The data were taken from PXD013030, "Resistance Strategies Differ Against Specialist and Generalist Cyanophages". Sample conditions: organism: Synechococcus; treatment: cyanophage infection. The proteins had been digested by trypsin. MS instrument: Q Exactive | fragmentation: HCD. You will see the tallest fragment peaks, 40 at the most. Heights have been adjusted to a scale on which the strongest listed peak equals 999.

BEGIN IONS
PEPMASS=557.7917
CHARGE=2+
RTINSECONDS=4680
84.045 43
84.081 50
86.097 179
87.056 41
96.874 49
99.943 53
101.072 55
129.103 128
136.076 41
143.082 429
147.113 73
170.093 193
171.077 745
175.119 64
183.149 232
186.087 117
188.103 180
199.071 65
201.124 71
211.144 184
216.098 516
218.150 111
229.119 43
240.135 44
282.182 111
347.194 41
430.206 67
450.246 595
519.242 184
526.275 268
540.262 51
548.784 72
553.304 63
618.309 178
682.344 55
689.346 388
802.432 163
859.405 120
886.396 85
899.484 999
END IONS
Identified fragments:
- imm. E-H2O, 84.045
- imm. K-NH3, 84.081
- imm. L/I, 86.097
- a_1+, 87.056
- y_1-H2O+, 129.103
- y_1+, 147.113
- int PL-CO, 183.149
- a_2+, 188.103
- y_2-NH3+, 201.124
- int PL, 211.144
- b_2+, 216.098
- y_2+, 218.150
- int PLA, 282.182
- y_3+, 347.194
- y_9++, 450.246
- y_5+, 519.242
- p-H2O++, 548.784
- y_6+, 618.309
- y_7+, 689.346
- y_8+, 802.432
- y_9+, 899.484
Top hit: [+57.0215]-GTPLAVGDEAK
P(correct): 70%
Other possibilities: something else (confidence 30%)